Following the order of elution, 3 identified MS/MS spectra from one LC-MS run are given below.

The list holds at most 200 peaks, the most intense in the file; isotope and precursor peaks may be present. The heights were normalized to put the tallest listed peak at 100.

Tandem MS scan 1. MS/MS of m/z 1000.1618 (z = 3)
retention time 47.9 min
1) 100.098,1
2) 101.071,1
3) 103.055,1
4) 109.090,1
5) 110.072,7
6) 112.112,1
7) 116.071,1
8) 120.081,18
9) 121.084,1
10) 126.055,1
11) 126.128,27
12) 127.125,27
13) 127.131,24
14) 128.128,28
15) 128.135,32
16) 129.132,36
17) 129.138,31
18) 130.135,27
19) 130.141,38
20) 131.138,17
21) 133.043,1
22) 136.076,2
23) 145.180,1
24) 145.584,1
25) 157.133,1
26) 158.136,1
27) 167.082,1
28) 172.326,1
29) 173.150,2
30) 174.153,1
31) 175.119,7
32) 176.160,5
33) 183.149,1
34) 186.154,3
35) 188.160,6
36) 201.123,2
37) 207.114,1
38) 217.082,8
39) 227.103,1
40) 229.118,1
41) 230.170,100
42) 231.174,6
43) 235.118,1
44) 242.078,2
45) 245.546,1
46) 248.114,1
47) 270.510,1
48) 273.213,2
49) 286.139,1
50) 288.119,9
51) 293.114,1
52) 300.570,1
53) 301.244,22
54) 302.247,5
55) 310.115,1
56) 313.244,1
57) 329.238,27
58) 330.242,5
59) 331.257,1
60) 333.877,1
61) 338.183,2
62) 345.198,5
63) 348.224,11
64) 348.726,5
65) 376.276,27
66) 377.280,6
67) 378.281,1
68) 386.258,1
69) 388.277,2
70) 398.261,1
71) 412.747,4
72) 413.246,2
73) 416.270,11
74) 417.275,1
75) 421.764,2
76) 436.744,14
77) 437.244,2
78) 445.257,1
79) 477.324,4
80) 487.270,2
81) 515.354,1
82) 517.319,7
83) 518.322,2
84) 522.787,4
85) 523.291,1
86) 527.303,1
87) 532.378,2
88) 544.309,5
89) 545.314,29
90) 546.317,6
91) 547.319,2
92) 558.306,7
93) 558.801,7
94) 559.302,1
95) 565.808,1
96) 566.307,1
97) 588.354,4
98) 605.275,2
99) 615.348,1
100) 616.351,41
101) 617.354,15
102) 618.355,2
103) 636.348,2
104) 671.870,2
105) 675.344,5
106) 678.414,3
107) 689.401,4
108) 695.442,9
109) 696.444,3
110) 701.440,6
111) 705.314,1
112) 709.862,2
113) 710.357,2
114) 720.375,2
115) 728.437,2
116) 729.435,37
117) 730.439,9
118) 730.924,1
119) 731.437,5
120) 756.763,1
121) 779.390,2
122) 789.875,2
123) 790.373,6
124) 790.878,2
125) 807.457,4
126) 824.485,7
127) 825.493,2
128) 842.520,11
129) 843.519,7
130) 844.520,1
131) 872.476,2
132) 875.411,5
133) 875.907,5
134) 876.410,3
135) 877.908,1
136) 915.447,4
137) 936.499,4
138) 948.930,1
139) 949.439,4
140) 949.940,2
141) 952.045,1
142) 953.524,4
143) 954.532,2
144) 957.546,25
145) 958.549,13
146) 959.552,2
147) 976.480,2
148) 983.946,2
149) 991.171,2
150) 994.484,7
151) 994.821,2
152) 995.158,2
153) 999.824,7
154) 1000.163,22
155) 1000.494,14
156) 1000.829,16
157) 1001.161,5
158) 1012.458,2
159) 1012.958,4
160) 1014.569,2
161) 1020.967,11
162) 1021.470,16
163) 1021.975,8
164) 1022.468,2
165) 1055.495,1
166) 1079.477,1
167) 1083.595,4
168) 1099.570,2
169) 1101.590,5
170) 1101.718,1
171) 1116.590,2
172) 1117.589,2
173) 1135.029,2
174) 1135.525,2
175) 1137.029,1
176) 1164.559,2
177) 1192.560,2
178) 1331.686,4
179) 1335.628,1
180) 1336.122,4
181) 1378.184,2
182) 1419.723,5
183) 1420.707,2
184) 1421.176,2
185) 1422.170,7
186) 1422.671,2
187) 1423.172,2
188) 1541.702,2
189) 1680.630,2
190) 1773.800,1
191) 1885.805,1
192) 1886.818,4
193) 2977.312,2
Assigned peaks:
* 101.071 = immonium Q
* 120.081 = immonium F
* 121.084 = immonium F isotope
* 126.128 = reporter
* 127.125 = reporter
* 127.131 = reporter
* 128.128 = reporter
* 128.135 = reporter
* 129.132 = reporter
* 129.138 = reporter
* 130.135 = reporter
* 130.141 = reporter
* 131.138 = reporter
* 133.043 = immonium C(cam)
* 136.076 = immonium Y
* 201.123 = int(LD-CO)
* 217.082 = int(SE)
* 229.118 = int(LD)
* 230.170 = cleaved tag
* 231.174 = cleaved tag isotope
* 286.139 = int(LDG)
* 288.119 = int(SEA)
* 293.114 = int(YE)
* 301.244 = a1
* 302.247 = a1 isotope
* 329.238 = b1
* 330.242 = b1 isotope
* 348.224 = y3++
* 348.726 = y3++ isotope
* 376.276 = y1
* 377.280 = y1 isotope
* 378.281 = y1 2nd isotope
* 388.277 = a2
* 398.261 = b2-H2O
* 412.747 = y4++
* 413.246 = y4++ isotope
* 416.270 = b2
* 417.275 = b2 isotope
* 515.354 = y2-NH3
* 517.319 = a3
* 518.322 = a3 isotope
* 527.303 = b3-H2O
* 532.378 = y2
* 545.314 = b3
* 546.317 = b3 isotope
* 547.319 = b3 2nd isotope
* 558.801 = y6++
* 559.302 = y6++ isotope
* 588.354 = a4
* 616.351 = b4
* 617.354 = b4 isotope
* 618.355 = b4 2nd isotope
* 678.414 = y3-NH3
* 695.442 = y3
* 696.444 = y3 isotope
* 701.440 = a5
* 709.862 = y9++
* 710.357 = y9++ isotope
* 729.435 = b5
* 730.439 = b5 isotope
* 731.437 = b5 2nd isotope
* 789.875 = y10++
* 790.373 = y10++ isotope
* 790.878 = y10++ 2nd isotope
* 807.457 = y4-NH3
* 824.485 = y4
* 825.493 = y4 isotope
* 842.520 = b6
* 843.519 = b6 isotope
* 844.520 = b6 2nd isotope
* 875.411 = y12++
* 875.907 = y12++ isotope
* 876.410 = y12++ 2nd isotope
* 936.499 = y5-NH3
* 953.524 = y5
* 954.532 = y5 isotope
* 957.546 = b7
* 958.549 = b7 isotope
* 959.552 = b7 2nd isotope
* 983.946 = y14-NH3++
* 999.824 = parent+++
* 1000.163 = parent+++ isotope
* 1000.494 = parent+++ 2nd isotope
* 1000.829 = parent+++ 3rd isotope
* 1012.458 = y15-NH3++
* 1012.958 = y15-NH3++ isotope
* 1014.569 = b8
* 1020.967 = y15++
* 1021.470 = y15++ isotope
* 1021.975 = y15++ 2nd isotope
* 1022.468 = y15++ 3rd isotope
* 1083.595 = b9-H2O
* 1099.570 = y6-NH3
* 1101.590 = b9
* 1116.590 = y6
* 1117.589 = y6 isotope
* 1135.029 = y17++
* 1135.525 = y17++ isotope
* 1331.686 = y8
* 1419.723 = b12
Leading candidate: (tmt)-VSEALLDGSFGNC(cam)SSQYEEYRK(tmt) selected as M+1
Conf.: 99%
Chemical formula: C124[13C]8H203N31[15N]2O44S
Source protein: N-alpha-acetyltransferase 16, NatA auxiliary subunit (Naa16, Q9DBB4)

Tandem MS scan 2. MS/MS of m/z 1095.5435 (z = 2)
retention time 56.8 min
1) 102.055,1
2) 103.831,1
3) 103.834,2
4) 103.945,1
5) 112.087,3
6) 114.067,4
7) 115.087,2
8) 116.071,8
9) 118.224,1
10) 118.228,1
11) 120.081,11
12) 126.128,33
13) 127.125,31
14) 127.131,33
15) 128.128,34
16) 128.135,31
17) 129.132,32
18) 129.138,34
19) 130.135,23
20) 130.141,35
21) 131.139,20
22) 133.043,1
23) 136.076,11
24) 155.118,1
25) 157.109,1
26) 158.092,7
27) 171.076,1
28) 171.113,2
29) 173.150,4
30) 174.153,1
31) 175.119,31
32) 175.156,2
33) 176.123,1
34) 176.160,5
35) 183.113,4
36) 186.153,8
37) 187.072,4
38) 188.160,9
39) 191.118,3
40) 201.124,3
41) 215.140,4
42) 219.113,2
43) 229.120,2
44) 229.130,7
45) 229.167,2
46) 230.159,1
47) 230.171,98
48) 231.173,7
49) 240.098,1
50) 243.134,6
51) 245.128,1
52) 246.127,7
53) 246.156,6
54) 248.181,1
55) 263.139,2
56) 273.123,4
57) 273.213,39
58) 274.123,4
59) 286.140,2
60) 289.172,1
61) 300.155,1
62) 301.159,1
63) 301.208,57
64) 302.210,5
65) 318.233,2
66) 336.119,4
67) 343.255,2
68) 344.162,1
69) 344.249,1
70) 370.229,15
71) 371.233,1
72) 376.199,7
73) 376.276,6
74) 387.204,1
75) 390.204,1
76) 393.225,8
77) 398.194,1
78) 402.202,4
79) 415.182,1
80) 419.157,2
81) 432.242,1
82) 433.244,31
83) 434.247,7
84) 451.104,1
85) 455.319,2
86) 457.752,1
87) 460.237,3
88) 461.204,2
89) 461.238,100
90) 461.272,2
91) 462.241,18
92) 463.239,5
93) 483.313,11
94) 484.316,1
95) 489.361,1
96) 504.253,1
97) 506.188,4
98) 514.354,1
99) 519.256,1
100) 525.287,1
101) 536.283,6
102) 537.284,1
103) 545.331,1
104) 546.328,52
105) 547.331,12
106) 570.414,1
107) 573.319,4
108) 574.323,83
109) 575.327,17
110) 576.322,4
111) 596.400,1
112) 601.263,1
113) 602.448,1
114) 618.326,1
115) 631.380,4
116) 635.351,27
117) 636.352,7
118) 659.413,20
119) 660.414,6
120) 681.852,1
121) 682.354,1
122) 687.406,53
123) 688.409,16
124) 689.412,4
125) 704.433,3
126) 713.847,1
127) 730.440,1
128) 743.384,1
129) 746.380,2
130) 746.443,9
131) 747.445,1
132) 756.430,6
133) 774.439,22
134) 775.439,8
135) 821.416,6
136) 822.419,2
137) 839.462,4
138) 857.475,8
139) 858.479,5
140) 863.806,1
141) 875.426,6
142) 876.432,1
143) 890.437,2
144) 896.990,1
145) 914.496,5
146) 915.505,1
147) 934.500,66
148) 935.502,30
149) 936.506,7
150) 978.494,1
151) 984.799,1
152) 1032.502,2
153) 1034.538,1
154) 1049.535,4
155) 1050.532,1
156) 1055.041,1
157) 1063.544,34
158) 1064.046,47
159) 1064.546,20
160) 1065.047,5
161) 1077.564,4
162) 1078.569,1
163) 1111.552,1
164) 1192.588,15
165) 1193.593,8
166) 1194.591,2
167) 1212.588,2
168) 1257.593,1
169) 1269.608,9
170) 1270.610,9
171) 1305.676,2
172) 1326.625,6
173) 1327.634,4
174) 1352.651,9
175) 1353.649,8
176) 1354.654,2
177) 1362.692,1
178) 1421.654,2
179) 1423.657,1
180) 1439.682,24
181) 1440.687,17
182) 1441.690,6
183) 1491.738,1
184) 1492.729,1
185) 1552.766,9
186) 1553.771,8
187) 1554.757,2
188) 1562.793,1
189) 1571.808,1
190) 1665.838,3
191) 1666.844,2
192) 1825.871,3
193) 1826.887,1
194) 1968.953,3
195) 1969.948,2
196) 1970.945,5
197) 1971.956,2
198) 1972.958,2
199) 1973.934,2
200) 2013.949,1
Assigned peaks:
* 102.055 = immonium E
* 112.087 = immonium R-NH3
* 120.081 = immonium F
* 126.128 = reporter
* 127.125 = reporter
* 127.131 = reporter
* 128.128 = reporter
* 128.135 = reporter
* 129.132 = reporter
* 129.138 = reporter
* 130.135 = reporter
* 130.141 = reporter
* 131.139 = reporter
* 133.043 = immonium C(cam)
* 136.076 = immonium Y
* 157.109 = y1-H2O
* 158.092 = y1-NH3
* 171.113 = int(LG)
* 175.119 = y1
* 176.123 = y1 isotope
* 183.113 = int(IS-H2O)
* 187.072 = int(GE)
* 191.118 = int(FA-CO)
* 201.124 = int(IS)
* 215.140 = int(VE(me)-CO)
* 219.113 = int(FA)
* 229.120 = int(DL)
* 229.130 = y2-NH3
* 230.171 = cleaved tag
* 231.173 = cleaved tag isotope
* 243.134 = int(VE(me))
* 246.127 = int(C(cam)L-CO)
* 246.156 = y2
* 273.213 = a1
* 274.123 = int(C(cam)L)
* 286.140 = int(DLG)
* 300.155 = int(LGE)
* 301.208 = b1
* 302.210 = b1 isotope
* 336.119 = int(GYD)
* 376.199 = y3-NH3
* 387.204 = int(C(cam)LI)
* 390.204 = int(VE(me)F)
* 393.225 = y3
* 415.182 = int(DLGE)
* 433.244 = a2
* 434.247 = a2 isotope
* 461.238 = b2
* 462.241 = b2 isotope
* 519.256 = y4-NH3
* 536.283 = y4
* 537.284 = y4 isotope
* 546.328 = a3
* 547.331 = a3 isotope
* 574.323 = b3
* 575.327 = b3 isotope
* 618.326 = y5-NH3
* 635.351 = y5
* 636.352 = y5 isotope
* 659.413 = a4
* 660.414 = a4 isotope
* 687.406 = b4
* 688.409 = b4 isotope
* 689.412 = b4 2nd isotope
* 746.380 = y6-H2O
* 746.443 = a5
* 747.445 = a5 isotope
* 756.430 = b5-H2O
* 774.439 = b5
* 775.439 = b5 isotope
* 821.416 = y7
* 822.419 = y7 isotope
* 857.475 = b6-CH4SO
* 858.479 = b6-CH4SO isotope
* 914.496 = b7-CH4SO
* 915.505 = b7-CH4SO isotope
* 934.500 = y8
* 935.502 = y8 isotope
* 936.506 = y8 2nd isotope
* 978.494 = b7
* 1032.502 = y9-NH3
* 1049.535 = y9
* 1050.532 = y9 isotope
* 1063.544 = parent-CH4SO++
* 1064.046 = parent-CH4SO++ isotope
* 1064.546 = parent-CH4SO++ 2nd isotope
* 1065.047 = parent-CH4SO++ 3rd isotope
* 1077.564 = b8-CH4SO
* 1078.569 = b8-CH4SO isotope
* 1192.588 = b9-CH4SO
* 1193.593 = b9-CH4SO isotope
* 1194.591 = b9-CH4SO 2nd isotope
* 1212.588 = y10
* 1269.608 = y11
* 1270.610 = y11 isotope
* 1305.676 = b10-CH4SO
* 1352.651 = y12-CH4SO
* 1353.649 = y12-CH4SO isotope
* 1354.654 = y12-CH4SO 2nd isotope
* 1362.692 = b11-CH4SO
* 1439.682 = y13-CH4SO
* 1440.687 = y13-CH4SO isotope
* 1441.690 = y13-CH4SO 2nd isotope
* 1491.738 = b12-CH4SO
* 1492.729 = b12-CH4SO isotope
* 1552.766 = y14-CH4SO
* 1553.771 = y14-CH4SO isotope
* 1825.871 = y16-CH4SO
* 1826.887 = y16-CH4SO isotope
Leading candidate: (tmt)-AC(cam)LISM(ox)GYDLGEVE(me)FAR
Conf.: 90%
Chemical formula: C93[13C]4H153N22[15N]O30S2
Source protein: Alpha-actinin-3 (Actn3, O88990)

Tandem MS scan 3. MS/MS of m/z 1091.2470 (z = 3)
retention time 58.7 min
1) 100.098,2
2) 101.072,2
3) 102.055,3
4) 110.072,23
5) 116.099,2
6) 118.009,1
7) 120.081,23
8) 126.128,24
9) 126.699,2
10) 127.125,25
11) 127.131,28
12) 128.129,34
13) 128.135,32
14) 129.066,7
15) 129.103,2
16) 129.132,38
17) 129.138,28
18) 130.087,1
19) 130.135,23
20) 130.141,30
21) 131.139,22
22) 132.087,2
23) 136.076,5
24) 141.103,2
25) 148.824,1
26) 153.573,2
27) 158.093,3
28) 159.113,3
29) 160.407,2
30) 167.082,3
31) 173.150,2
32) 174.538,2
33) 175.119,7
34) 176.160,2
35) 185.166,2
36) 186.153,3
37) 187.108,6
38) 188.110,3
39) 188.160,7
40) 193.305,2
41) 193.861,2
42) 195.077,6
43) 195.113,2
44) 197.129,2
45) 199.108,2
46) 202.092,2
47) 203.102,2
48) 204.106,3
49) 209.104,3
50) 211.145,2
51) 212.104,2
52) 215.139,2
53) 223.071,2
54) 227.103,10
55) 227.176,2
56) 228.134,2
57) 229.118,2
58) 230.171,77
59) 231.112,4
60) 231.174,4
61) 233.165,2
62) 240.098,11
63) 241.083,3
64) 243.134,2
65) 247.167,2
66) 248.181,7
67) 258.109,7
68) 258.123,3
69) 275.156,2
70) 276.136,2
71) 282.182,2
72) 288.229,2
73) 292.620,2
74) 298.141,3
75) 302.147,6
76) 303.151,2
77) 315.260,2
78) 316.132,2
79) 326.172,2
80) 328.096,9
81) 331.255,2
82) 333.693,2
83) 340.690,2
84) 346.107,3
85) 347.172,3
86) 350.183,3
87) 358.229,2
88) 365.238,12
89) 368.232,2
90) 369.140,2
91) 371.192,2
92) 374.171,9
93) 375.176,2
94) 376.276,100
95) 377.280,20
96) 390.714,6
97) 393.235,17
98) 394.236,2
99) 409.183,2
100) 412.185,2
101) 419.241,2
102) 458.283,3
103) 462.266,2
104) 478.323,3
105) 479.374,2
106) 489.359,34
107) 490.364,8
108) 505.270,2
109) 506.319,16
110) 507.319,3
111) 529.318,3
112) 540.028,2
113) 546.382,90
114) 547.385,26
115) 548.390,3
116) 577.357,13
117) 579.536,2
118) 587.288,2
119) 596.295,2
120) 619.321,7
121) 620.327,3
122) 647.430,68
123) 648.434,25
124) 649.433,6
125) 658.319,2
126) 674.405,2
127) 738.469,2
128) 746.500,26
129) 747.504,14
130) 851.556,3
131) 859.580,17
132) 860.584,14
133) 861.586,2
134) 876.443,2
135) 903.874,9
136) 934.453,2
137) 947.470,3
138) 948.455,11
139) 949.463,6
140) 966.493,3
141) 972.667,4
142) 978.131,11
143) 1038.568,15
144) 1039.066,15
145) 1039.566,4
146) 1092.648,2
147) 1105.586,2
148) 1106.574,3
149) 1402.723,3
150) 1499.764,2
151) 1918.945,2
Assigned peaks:
* 101.072 = a1
* 102.055 = immonium E
* 110.072 = immonium H
* 120.081 = immonium F
* 126.128 = reporter
* 127.125 = reporter
* 127.131 = reporter
* 128.129 = reporter
* 128.135 = reporter
* 129.132 = reporter
* 129.138 = reporter
* 130.135 = reporter
* 130.141 = reporter
* 131.139 = reporter
* 159.113 = int(SV-CO)
* 187.108 = int(SV)
* 199.108 = int(PE-CO)
* 209.104 = int(HA)
* 211.145 = int(PI)
* 215.139 = int(IE-CO)
* 227.103 = int(PE)
* 227.176 = int(IL)
* 229.118 = int(VE)
* 230.171 = cleaved tag
* 231.174 = cleaved tag isotope
* 240.098 = int(EQ-H2O)
* 243.134 = int(IE)
* 258.109 = int(EQ)
* 258.123 = b2-H2O
* 276.136 = b2
* 282.182 = int(API)
* 298.141 = int(EAP)
* 347.172 = b3
* 365.238 = y5-NH3++
* 371.192 = int(QEI)
* 374.171 = int(PEF)
* 375.176 = int(PEF) isotope
* 376.276 = y1
* 377.280 = y1 isotope
* 409.183 = int(HAEA)
* 419.241 = int(APIH)
* 478.323 = y7-NH3++
* 489.359 = y2
* 490.364 = y2 isotope
* 546.382 = y3
* 547.385 = y3 isotope
* 548.390 = y3 2nd isotope
* 587.288 = b11-H2O++
* 596.295 = b11++
* 619.321 = int(PIHAEA)
* 620.327 = int(PIHAEA) isotope
* 647.430 = y4
* 648.434 = y4 isotope
* 649.433 = y4 2nd isotope
* 746.500 = y5
* 747.504 = y5 isotope
* 859.580 = y6
* 860.584 = y6 isotope
* 861.586 = y6 2nd isotope
* 876.443 = b8-H2O
* 947.470 = b9-H2O
* 948.455 = b9-NH3
* 949.463 = b9-NH3 isotope
* 972.667 = y7
Leading candidate: QFAPIHAEAPEFIEM(ox)SVEQEILVTGIK(tmt)
Conf.: 90%
Chemical formula: C146[13C]4H236N33[15N]O45S
Source protein: ATP synthase F(1) complex catalytic subunit beta, mitochondrial (Atp5f1b, P56480)

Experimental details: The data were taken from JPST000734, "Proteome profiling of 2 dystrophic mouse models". This sample is of Mus musculus origin. Sample conditions: strain: C57BL/6 background; material: tibialis anterior muscle; health: mixed: healthy and Duchenne muscular dystrophy models; multiplexed genotypes: wild type, mdx, mdx52 (3 mice each); fraction: IEF fraction 41. The protein sample was treated with trypsin for digestion. Measured on Q Exactive (HCD).